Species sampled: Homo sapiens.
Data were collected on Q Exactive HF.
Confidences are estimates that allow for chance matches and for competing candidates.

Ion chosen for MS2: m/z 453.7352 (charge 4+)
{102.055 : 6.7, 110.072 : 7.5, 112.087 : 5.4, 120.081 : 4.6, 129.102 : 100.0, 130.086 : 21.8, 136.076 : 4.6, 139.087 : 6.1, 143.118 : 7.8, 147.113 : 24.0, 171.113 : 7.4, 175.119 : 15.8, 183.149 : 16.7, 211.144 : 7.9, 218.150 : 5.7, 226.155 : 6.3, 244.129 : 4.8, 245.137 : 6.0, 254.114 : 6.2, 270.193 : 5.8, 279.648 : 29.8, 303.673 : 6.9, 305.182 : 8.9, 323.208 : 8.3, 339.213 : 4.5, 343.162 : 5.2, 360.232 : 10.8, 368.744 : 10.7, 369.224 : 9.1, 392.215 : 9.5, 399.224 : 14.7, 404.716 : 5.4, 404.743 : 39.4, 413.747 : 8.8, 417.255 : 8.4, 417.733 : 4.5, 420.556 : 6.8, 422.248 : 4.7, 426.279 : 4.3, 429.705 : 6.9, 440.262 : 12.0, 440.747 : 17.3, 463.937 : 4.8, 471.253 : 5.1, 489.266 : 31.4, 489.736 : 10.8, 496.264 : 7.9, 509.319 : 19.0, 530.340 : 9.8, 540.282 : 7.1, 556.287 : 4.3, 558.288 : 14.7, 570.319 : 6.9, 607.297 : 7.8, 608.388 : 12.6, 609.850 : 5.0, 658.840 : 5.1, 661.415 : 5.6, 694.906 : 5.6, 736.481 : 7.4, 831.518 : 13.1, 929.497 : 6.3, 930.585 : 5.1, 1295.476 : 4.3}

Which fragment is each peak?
[(147.113, "y1"), (218.150, "y2"), (305.182, "y3"), (392.215, "y4"), (489.266, "y5"), (245.137, "y5++"), (489.736, "y9++"), (417.733, "b7++"), (129.102, "y1-H2O"), (130.086, "y1-NH3"), (471.253, "y5-H2O"), (558.288, "y6-H3PO4"), (279.648, "y6-H3PO4++"), (440.747, "y9-H3PO4++"), (658.840, "y12-H3PO4++"), (211.144, "b2-NH3"), (736.481, "b7-H3PO4"), (368.744, "b7-H3PO4++"), (930.585, "b9-H3PO4"), (570.319, "b10-NH3++"), (323.208, "internal PPK"), (343.162, "internal PSSA"), (426.279, "internal AVVR"), (112.087, "immonium R-NH3")]

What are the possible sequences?
KVAVVRT[Phospho]PPKS[Phospho]PSSAK, probability 0.99

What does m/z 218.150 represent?
The identity of the m/z 218.150 peak is y2: the last 2 residues (AK), charge 1+.

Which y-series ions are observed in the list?
y1, y2, y3, y4, y5 and y9.